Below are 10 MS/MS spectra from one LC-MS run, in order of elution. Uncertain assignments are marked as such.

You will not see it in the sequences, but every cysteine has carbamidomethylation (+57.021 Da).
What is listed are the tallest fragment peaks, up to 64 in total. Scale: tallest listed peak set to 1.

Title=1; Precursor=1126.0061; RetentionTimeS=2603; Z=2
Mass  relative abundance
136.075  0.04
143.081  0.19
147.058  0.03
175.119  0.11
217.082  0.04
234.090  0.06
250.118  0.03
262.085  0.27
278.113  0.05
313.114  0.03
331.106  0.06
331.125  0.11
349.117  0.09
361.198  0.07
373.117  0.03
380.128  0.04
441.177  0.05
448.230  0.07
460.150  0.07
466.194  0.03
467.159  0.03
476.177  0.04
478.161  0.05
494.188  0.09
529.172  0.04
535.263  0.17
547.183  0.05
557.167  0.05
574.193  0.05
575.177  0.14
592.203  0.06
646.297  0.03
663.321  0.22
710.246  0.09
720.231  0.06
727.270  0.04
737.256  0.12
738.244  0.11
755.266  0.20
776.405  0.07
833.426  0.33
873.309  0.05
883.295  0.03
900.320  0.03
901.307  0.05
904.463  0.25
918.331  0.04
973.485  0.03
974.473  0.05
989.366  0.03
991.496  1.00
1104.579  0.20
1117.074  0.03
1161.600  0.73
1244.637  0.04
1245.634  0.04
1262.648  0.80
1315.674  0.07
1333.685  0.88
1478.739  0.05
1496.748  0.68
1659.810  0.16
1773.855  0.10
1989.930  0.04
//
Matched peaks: y1+ (175.119), y2+ (361.198), y3+ (448.230), y4+ (535.263), y5+ (663.321), y6+ (776.405), y7+ (833.426), y8+ (904.463), y9+ (991.496), y10+ (1104.579), y11+ (1161.600), y12+ (1262.648), y13+ (1333.685), y14+ (1496.748), y15+ (1659.810), y16+ (1773.855), y18+ (1989.930), b2+ (262.085), b3+ (349.117), b4+ (478.161), b5+ (592.203), b6+ (755.266), b7+ (918.331), b8+ (989.366), y5-NH3+ (646.297), y9-H2O+ (973.485), y9-NH3+ (974.473), y12-H2O+ (1244.637), y13-H2O+ (1315.674), y14-H2O+ (1478.739), b3-H2O+ (331.106), b4-H2O+ (460.150), b5-H2O+ (574.193), b5-NH3+ (575.177), b6-H2O+ (737.256), b6-NH3+ (738.244), b7-H2O+ (900.320), b7-NH3+ (901.307), a2+ (234.090), a6+ (727.270), int(SE) (217.082), int(NY-CO) (250.118), int(NY) (278.113), int(SEN-H2O) (313.114), int(SEN) (331.125), int(NYY) (441.177), int(SENY) (494.188), immonium Y (136.075), y12-H2O+ 13C (1245.634)
Assignment: [Carbamyl]-SMSENYYATGLSAGIQSSWR (prob. 25%) / [Carbamyl]-SMSENYYATGISAGIQSSWR (prob. 25%)
Mass alone cannot separate the I and L versions.

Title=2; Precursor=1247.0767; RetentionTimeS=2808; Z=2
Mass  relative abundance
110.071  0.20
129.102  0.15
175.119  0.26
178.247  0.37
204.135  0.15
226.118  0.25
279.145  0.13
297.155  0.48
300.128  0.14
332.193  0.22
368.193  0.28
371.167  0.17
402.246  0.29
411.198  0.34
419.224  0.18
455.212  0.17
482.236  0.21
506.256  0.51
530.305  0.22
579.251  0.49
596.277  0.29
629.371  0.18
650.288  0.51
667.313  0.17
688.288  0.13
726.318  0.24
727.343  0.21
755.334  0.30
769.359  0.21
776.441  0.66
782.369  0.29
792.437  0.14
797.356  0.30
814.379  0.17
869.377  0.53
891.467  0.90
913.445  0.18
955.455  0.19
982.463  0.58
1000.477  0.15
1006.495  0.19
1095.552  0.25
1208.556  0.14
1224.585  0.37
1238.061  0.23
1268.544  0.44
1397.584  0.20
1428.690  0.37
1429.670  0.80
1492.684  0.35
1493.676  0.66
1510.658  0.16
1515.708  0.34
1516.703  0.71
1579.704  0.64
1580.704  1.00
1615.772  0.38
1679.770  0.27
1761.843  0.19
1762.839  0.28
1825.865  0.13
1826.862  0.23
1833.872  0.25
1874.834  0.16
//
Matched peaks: y1+ (175.119), y3+ (402.246), y4+ (530.305), y5+ (629.371), y6+ (776.441), y7+ (891.467), y8+ (1006.495), y12+ (1493.676), y13+ (1580.704), y14+ (1679.770), b3+ (297.155), b4+ (368.193), b5+ (482.236), b6+ (596.277), b7+ (667.313), b8+ (814.379), b9+ (913.445), b10+ (1000.477), y12-CH4SO+ (1429.670), y13-CH4SO+ (1516.703), y14-CH4SO+ (1615.772), y15-CH4SO+ (1762.839), y16-CH4SO+ (1833.872), b3-H2O+ (279.145), b6-NH3+ (579.251), b7-NH3+ (650.288), b8-NH3+ (797.356), b10-H2O+ (982.463), b12-H2O+ (1208.556), precursor-H2O++ (1238.061), int(PQ) (226.118), int(ANN) (300.128), int(ANNA) (371.167), int(PQAN) (411.198)
Assignment: APQANNAFVSPEM[Oxidation]NN[Deamidated]DFVQNLR (prob. 95%)

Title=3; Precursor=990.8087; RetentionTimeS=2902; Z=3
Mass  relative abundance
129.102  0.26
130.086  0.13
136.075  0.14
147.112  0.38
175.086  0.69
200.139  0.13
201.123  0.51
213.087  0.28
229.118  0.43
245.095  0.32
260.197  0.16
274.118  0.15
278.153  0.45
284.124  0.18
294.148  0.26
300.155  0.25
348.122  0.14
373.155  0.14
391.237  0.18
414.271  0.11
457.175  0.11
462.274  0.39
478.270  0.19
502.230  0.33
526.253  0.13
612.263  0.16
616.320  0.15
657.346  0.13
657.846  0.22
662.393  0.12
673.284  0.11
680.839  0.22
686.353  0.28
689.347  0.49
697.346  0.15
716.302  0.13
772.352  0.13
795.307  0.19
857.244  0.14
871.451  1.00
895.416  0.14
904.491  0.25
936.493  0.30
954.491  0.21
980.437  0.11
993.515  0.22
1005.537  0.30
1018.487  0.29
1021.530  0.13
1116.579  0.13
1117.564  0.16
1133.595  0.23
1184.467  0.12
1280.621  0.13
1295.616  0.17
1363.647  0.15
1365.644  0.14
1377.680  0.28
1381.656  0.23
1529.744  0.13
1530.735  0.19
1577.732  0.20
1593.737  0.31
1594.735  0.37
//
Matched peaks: y1+ (147.112), y2+ (278.153), y3+ (391.237), y4+ (462.274), y6+ (662.393), y8+ (904.491), y9+ (1005.537), y10+ (1133.595), y11+ (1280.621), y12+ (1377.680), y12++ (689.347), b2+ (229.118), b3+ (300.155), b13+ (1381.656), b15+ (1593.737), y1-H2O+ (129.102), y1-NH3+ (130.086), y10-NH3+ (1116.579), y12-CH4SO++ (657.346), y12-NH3++ (680.839), b13-H2O+ (1363.647), a2+ (201.123), int(PM[Oxidation]Q) (373.155), int(PDPM[Oxidation]) (457.175), int(PM[Oxidation]QTNQ) (716.302), b15+ 13C (1594.735)
Assignment: DLAWIALHGPM[Dioxidation]GSPDPM[Oxidation]QTNQSIAIMK (prob. 40%) / DLAW[Dioxidation]IALHGPMGSPDPM[Oxidation]QTNQSIAIMK (prob. 30%) / DLAW[Oxidation]IALHGPM[Dioxidation]GSPDPMQTNQSIAIMK (prob. 10%)
The fragments leave the site open.

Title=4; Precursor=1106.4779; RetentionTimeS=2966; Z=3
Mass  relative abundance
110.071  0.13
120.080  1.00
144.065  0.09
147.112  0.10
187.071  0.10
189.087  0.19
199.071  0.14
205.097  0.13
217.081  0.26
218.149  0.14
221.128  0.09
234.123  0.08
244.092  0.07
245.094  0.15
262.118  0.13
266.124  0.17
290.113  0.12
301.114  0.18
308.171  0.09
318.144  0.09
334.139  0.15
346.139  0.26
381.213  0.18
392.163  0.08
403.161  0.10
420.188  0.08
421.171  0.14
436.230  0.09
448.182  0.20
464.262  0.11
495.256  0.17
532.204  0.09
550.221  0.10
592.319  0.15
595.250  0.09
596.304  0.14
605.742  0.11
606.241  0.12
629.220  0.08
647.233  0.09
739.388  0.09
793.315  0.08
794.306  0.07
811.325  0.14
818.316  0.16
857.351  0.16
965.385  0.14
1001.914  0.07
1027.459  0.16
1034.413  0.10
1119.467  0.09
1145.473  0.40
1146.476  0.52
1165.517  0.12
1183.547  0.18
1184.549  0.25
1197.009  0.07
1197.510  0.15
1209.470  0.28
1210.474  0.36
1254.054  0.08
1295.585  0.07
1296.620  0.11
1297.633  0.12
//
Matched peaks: y1+ (147.112), y2+ (218.149), y3+ (381.213), y4+ (495.256), y5+ (596.304), y16++ (1034.413), y18++ (1119.467), y20++ (1197.510), y21++ (1254.054), b2+ (217.081), b4+ (421.171), b5+ (550.221), b7+ (811.325), b2-H2O+ (199.071), b3-H2O+ (346.139), b4-H2O+ (403.161), b5-H2O+ (532.204), b6-NH3+ (647.233), b7-H2O+ (793.315), b7-NH3+ (794.306), b18-H2O++ (1027.459), a2+ (189.087), int(GE) (187.071), int(FG) (205.097), int(NF-CO) (234.123), int(EN) (244.092), int(NF) (262.118), int(HQ) (266.124), int(GEN) (301.114), int(GIH) (308.171), int(FGE) (334.139), int(GIHQ) (436.230), int(FGEN) (448.182), immonium H (110.071), immonium F (120.080)
Assignment: DTFGENFIGVGIHQFNQS[Phospho]DPMFCTNYAK (prob. 80%)

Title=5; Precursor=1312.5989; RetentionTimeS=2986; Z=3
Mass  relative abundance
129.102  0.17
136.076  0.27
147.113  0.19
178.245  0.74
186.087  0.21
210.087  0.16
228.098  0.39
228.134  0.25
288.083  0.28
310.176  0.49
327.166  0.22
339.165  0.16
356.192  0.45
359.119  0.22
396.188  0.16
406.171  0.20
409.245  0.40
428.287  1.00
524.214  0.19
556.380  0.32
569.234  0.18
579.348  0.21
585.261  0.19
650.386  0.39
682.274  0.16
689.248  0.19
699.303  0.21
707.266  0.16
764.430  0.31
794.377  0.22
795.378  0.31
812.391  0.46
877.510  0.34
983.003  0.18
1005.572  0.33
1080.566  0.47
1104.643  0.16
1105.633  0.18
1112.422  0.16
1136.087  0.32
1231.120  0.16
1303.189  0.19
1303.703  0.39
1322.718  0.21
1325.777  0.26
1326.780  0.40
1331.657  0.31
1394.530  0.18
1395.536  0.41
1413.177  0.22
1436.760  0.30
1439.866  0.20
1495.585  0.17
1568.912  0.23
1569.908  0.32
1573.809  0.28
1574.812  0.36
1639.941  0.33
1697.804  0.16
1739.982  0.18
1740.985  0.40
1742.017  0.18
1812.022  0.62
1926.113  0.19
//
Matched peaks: y1+ (147.113), y2+ (310.176), y3+ (409.245), y5+ (579.348), y6+ (650.386), y7+ (764.430), y8+ (877.510), y9+ (1005.572), y10+ (1104.643), y12+ (1322.718), y13+ (1436.760), y14+ (1573.809), y19++ (1080.566), b3+ (288.083), b4+ (359.119), b7+ (707.266), b11+ (1112.422), y1-H2O+ (129.102), y20-NH3++ (1136.087), b7-H2O+ (689.248), int(GAG) (186.087), int(QLN) (356.192), int(GQYG) (406.171), immonium Y (136.076), y14+ 13C (1574.812)
Assignment: N[Deamidated]DGAGQYGYNAYSNGDQPVYNIHNSMVQLNAGIVYK (prob. 85%)

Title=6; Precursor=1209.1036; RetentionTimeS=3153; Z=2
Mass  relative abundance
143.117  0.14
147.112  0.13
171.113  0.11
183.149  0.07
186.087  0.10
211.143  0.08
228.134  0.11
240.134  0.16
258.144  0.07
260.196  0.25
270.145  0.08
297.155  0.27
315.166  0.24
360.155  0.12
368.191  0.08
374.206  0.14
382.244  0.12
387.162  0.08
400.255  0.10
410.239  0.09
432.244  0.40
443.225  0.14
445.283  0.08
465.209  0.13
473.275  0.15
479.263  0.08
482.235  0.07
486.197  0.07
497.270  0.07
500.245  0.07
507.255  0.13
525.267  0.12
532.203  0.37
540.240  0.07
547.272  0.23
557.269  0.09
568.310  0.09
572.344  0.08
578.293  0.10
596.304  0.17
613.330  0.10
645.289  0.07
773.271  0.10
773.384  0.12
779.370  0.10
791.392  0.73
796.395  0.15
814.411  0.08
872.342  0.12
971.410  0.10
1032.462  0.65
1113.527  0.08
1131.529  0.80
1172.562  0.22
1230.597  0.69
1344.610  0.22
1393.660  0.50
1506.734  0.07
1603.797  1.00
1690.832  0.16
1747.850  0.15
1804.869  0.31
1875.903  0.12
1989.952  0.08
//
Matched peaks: y1+ (147.112), y2+ (260.196), y4+ (432.244), y5+ (547.272), y7+ (791.392), y10+ (1032.462), y11+ (1131.529), y12+ (1230.597), y13+ (1393.660), y14+ (1506.734), y15+ (1603.797), y16+ (1690.832), y17+ (1747.850), y18+ (1804.869), y19+ (1875.903), y20+ (1989.952), b2+ (171.113), b3+ (228.134), b4+ (315.166), b7+ (613.330), b10+ (814.411), y7-H2O+ (773.384), y11-H2O+ (1113.527), b4-H2O+ (297.155), b5-H2O+ (410.239), b6-NH3+ (525.267), b7-NH3+ (596.304), b10-H2O+ (796.395), a2+ (143.117), int(PL-CO) (183.149), int(NA) (186.087), int(PL) (211.143), int(IGS-H2O) (240.134), int(IGS) (258.144), int(PFD) (360.155), int(PLY) (374.206), int(PLYV) (473.275), int(PFDGD) (532.203), int(PLYVV) (572.344), int(PFDGDI) (645.289)
Assignment: GIGSINAGGSPLYVVD[Dehydrated]GSPFDGDIK (prob. 60%) / GIGSINAGGSPLYVVDGS[Dehydrated]PFDGDIK (prob. 30%)
The fragments leave the site open.

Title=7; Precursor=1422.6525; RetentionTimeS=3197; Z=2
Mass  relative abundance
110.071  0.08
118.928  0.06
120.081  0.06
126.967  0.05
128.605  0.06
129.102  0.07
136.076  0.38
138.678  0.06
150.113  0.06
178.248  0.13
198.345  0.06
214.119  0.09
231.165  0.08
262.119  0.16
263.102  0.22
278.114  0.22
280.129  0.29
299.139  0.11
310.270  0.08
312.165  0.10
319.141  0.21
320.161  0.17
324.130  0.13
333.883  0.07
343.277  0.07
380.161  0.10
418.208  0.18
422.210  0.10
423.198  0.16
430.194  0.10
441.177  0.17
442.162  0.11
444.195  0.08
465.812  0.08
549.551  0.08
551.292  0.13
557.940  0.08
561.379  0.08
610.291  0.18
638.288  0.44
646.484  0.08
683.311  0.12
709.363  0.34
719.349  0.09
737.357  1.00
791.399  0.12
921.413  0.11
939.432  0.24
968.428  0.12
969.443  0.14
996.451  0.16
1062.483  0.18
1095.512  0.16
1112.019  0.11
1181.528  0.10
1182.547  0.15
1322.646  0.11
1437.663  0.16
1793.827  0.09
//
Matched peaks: y2+ (280.129), b4+ (430.194), b6+ (638.288), b7+ (737.357), b8+ (939.432), b9+ (996.451), b10+ (1095.512), b12+ (1322.646), b13+ (1437.663), y2-H2O+ (262.119), y2-NH3+ (263.102), b8-H2O+ (921.413), a6+ (610.291), a7+ (709.363), int(VN) (214.119), int(YN) (278.114), int(NFG) (319.141), int(GVY) (320.161), int(DAH) (324.130), int(VNFG) (418.208), int(DAHV) (423.198), int(YYN) (441.177), immonium H (110.071), immonium F (120.081), immonium Y (136.076)
Assignment: ADKDAHVW[Oxidation]GVNLDGNNVNFGVYYNF (prob. 40%)

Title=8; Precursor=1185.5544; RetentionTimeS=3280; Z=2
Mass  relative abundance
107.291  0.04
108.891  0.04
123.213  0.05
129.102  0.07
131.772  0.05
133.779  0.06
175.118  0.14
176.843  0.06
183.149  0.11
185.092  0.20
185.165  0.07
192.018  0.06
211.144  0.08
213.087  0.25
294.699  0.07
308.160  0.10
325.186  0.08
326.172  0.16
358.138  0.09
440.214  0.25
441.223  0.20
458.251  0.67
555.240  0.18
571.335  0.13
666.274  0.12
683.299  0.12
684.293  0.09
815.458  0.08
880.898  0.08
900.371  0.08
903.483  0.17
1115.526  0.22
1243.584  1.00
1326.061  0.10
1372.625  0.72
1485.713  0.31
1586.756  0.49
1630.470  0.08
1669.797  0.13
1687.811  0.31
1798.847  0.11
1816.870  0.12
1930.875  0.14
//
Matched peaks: y1+ (175.118), y3+ (458.251), y4+ (571.335), y7+ (903.483), y9+ (1115.526), y11+ (1243.584), y12+ (1372.625), y13+ (1485.713), y14+ (1586.756), y15+ (1687.811), y17+ (1930.875), b2+ (213.087), b3+ (326.172), b4+ (440.214), b5+ (555.240), b6+ (683.299), y3-NH3+ (441.223), y15-H2O+ (1669.797), y16-NH3+ (1798.847), b3-H2O+ (308.160), b6-NH3+ (666.274), a2+ (185.092), int(PI-CO) (183.149), int(PI) (211.144), int(PIN) (325.186), int(NDQ) (358.138)
Assignment: DPINDQTTLEGAN[Ammonia-loss]DFGQLPWR (prob. 75%)

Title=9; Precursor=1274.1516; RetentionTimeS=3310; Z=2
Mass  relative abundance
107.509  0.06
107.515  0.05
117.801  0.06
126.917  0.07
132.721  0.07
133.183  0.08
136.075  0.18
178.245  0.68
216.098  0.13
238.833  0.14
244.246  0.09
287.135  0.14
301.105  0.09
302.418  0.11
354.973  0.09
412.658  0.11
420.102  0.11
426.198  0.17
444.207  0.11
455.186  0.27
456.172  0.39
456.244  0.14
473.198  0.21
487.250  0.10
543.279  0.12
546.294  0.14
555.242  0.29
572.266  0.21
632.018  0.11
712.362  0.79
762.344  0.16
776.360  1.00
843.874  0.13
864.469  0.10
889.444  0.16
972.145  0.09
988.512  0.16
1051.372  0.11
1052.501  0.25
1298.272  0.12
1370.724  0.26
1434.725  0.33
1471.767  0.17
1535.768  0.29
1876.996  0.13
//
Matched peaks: y7+ (776.360), y8+ (889.444), y9+ (1052.501), y13+ (1434.725), y14+ (1535.768), y18++ (988.512), b2+ (216.098), b3+ (287.135), b5+ (473.198), b6+ (572.266), y5-CH4SO+ (487.250), y7-CH4SO+ (712.362), y13-CH4SO+ (1370.724), y14-CH4SO+ (1471.767), b5-H2O+ (455.186), b5-NH3+ (456.172), b6-NH3+ (555.242), int(PTAIY) (546.294), immonium Y (136.075)
Assignment: QSAADVVLDITPTAIYLPQM[Oxidation]GGE[Methyl]K (prob. 35%)

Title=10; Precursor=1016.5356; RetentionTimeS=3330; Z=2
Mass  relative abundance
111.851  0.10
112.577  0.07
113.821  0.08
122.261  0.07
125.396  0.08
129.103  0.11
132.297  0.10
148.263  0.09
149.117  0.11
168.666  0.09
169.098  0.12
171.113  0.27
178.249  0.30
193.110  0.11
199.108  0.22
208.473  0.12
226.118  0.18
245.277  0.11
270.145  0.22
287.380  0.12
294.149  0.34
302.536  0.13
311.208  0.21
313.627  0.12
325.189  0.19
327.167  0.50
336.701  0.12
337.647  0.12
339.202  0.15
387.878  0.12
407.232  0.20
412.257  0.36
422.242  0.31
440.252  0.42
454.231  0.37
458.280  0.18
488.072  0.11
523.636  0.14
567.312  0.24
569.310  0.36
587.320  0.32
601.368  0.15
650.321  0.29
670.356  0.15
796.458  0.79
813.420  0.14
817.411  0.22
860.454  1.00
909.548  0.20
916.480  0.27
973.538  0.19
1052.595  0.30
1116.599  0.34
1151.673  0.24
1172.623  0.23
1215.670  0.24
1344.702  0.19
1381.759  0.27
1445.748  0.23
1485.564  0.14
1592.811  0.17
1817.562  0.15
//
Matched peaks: y2+ (294.149), y3+ (407.232), y5+ (650.321), y7+ (860.454), y8+ (973.538), y9+ (1116.599), y10+ (1215.670), y11+ (1344.702), y12+ (1445.748), y13+ (1592.811), b2+ (199.108), b3+ (270.145), b4+ (327.167), b5+ (440.252), b6+ (587.320), b8+ (817.411), b9+ (916.480), b11+ (1172.623), y1-H2O+ (129.103), y7-CH4SO+ (796.458), y8-CH4SO+ (909.548), y9-CH4SO+ (1052.595), y10-CH4SO+ (1151.673), y12-CH4SO+ (1381.759), b5-H2O+ (422.242), b6-H2O+ (569.310), b7-H2O+ (670.356), a2+ (171.113), a5+ (412.257), int(PA) (169.098), int(PAG) (226.118), int(PIN) (325.189), int(PAGL) (339.202), int(PINE) (454.231), int(PINEI) (567.312)
Assignment: TPAGLFTEVE[Methyl]LPINEIM[Oxidation]K (prob. 90%)

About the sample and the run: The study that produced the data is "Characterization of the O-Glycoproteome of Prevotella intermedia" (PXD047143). Organism: Prevotella intermedia ATCC 25611 = DSM 20706. Sample details: strain: ATCC 25611. The enzyme used for digestion was trypsin. Which instrument? Orbitrap Fusion Lumos.